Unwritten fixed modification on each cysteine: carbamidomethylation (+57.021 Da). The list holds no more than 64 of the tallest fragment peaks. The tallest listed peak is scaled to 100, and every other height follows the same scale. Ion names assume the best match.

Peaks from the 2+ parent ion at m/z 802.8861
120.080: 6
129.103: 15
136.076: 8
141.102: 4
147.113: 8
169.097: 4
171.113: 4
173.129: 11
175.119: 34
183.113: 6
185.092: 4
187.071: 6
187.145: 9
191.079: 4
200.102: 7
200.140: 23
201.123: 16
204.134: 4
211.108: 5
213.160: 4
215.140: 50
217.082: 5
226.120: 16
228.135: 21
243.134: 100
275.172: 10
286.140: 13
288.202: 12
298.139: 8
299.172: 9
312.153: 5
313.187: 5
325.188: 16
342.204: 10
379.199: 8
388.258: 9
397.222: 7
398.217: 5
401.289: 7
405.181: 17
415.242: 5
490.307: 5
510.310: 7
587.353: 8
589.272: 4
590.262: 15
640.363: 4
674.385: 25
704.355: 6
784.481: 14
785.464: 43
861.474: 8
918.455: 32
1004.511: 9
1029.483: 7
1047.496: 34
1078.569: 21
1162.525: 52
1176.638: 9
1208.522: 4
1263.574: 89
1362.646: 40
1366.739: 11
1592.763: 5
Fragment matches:
mz,ion
243.134,b2
1263.574,y11
1162.525,y10
215.140,a2
1362.646,y12
1047.496,y9
175.119,y1
918.455,y8
674.385,y6
201.123,internal-VT
288.202,y2
173.129,internal-VT-CO
342.204,b3
587.353,y5
401.289,y3
1029.483,y9-H2O
187.071,internal-GE
183.113,internal-VT-H2O
217.082,internal-TD
Call: LEVTDEDESGELLR (near certain)
Modified residues: none
Error: -0.0 ppm
Share of listed intensity explained: 56%
Backbone bonds with an ion: 10 of 13
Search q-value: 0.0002
Protein match: DUF2017 domain-containing protein (SRIMR7_25680, A0ABY3Z605)
Residues: 159-172
Neutral mass: 1603.758 Da
Residues the ladder does not order: L1-E2, D7-E8, G10-E11

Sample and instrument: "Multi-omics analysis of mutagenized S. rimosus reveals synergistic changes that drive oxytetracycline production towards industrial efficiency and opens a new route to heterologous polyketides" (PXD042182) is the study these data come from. The origin of the sample is Streptomyces rimosus subsp. rimosus. Sample conditions: material: cells. The protein sample was treated with trypsin for digestion. The measurements were made on Q Exactive HF. Peaks come from MaxQuant's processed lists, in which most multiply charged fragments are given as 1+.